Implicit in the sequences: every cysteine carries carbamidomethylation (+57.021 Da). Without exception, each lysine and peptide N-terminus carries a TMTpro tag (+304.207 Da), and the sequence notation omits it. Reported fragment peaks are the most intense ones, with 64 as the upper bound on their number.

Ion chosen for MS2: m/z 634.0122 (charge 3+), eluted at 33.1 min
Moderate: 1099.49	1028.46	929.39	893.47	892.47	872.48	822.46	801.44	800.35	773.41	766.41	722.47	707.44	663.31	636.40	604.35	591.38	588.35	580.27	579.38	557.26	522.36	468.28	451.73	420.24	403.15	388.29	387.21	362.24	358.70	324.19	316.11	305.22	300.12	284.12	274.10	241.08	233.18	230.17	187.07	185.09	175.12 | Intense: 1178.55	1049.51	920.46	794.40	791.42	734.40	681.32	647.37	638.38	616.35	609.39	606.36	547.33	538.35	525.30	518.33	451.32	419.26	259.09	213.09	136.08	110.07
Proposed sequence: NVESGEEELASK
Confidence: confident
Chemical formula: C68[13C]14H136N16[15N]4O30 | Calculated monoisotopic mass: 1899.0082 Da | Explained intensity: 49% | Species: Homo sapiens
Ions assigned: y1 +K (451.32), y2 +S (538.35), y3 +A (609.39), y4 +L (722.47), b1 +N (419.26), b2 +V (518.33), b3 +E (647.37), b4 +S (734.40), b5 +G (791.42), b6 +E (920.46), b7 +E (1049.51), b8 +E (1178.55), y3-H2O (591.38), b5-H2O (773.41), a6 (892.47), GE internal (187.07), EE-H2O internal (241.08), EE internal (259.09), ESG internal (274.10), GEE internal (316.11), ESGE internal (403.15), tag ion (305.22)

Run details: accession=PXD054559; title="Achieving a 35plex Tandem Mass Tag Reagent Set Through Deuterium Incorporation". Organism: Homo sapiens. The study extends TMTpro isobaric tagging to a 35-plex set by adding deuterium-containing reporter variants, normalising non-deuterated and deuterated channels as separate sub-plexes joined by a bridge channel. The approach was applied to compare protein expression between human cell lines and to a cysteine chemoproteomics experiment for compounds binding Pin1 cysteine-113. Conditions of this sample: material: cells. The protease here was trypsin. Precursors were fragmented using HCD.